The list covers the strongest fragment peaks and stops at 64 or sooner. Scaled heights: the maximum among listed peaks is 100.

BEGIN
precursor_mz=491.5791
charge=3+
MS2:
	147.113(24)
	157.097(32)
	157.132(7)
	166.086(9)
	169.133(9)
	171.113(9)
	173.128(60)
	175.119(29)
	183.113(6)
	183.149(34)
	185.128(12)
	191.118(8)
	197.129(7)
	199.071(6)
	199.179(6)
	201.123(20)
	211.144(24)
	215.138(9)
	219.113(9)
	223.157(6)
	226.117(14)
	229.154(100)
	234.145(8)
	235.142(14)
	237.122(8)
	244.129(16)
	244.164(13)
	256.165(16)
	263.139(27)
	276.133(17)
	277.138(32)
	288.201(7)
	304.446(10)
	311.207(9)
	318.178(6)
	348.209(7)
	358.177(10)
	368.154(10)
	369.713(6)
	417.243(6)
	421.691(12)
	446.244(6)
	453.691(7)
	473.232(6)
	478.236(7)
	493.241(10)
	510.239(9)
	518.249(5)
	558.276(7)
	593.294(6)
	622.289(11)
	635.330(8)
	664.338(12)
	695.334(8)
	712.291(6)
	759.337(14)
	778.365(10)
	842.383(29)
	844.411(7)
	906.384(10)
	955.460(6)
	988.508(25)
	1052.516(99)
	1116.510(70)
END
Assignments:
ion	m/z
y1	147.113
y4	493.241
y5	622.289
y6	759.337
y7	906.384
y7++	453.691
y8++	510.239
y9	1116.510
b2	157.097
b3	244.129
y7-CH4SO	842.383
y7-CH4SO++	421.691
y8-CH4SO	955.460
y8-CH4SO++	478.236
y9-CH4SO	1052.516
b3-H2O	226.117
internal PLM[+15.9949]	358.177
Match: GVSIPLM[+15.9949]HEAM[+15.9949]QK
P(correct): 99%
Mods: oxidation on M7 and oxidation on M11
Molecular formula: C62H105N17O20S2
Theoretical neutral mass: 1471.7163 Da
Matched intensity: 36%
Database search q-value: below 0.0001
Neutral mass: 1471.715 Da
Stretches of unproven order: G1-V2, A10-Q12

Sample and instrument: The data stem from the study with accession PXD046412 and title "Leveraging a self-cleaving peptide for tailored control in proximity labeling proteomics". The sample was obtained from Homo sapiens. The study tests a T2A self-cleaving peptide and a non-cleavable mutant as matched controls for TurboID proximity labeling, so that the protein of interest is present in both experimental and control setups. It is applied to find interactors of the glucocorticoid receptor and the SARS-CoV-2 nucleocapsid and NSP7 proteins in doxycycline-inducible human cells. The sample: material: cells; extract: streptavidin pull-down of biotinylated proteins. The enzyme used for digestion was trypsin. Instrument | Q Exactive HF. Processing: isotope clusters collapsed and converted to charge 1; other peaks left as measured.